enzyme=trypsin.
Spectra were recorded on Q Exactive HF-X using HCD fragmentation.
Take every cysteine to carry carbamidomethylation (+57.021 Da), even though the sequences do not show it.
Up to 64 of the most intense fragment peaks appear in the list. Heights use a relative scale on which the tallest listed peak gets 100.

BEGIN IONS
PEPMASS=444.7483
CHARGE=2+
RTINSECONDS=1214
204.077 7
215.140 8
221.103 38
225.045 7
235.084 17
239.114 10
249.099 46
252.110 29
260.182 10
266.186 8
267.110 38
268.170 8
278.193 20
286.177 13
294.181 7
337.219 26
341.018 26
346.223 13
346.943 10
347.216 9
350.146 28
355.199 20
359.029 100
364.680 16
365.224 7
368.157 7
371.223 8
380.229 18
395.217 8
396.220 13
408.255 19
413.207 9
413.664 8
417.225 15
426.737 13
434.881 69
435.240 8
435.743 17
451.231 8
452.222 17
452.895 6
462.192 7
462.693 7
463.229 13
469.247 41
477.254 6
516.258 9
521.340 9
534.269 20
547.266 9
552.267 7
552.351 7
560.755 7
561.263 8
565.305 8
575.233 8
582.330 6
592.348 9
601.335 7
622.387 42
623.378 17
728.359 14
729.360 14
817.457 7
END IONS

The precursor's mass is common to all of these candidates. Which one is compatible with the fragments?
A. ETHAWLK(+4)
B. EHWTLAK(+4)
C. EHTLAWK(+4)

C
How many b and y ions match? 3 for A, 3 for B and 7 for C.

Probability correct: 99%
Fragment ions: y2 +WK(+4) = 337.22 | y3 +A = 408.26 | y4 +L = 521.34 | y5 +T = 622.39 | y6^2+ +H = 380.23 | b2 +EH = 267.11 | b3 +T = 368.16 | y6-H2O^2+ = 371.22 | b2-H2O = 249.10 | b3-H2O = 350.15 | b4-H2O = 463.23 | b5-H2O = 534.27 | a2 = 239.11 | precursor-H2O^2+ = 435.74 | int. TLA = 286.18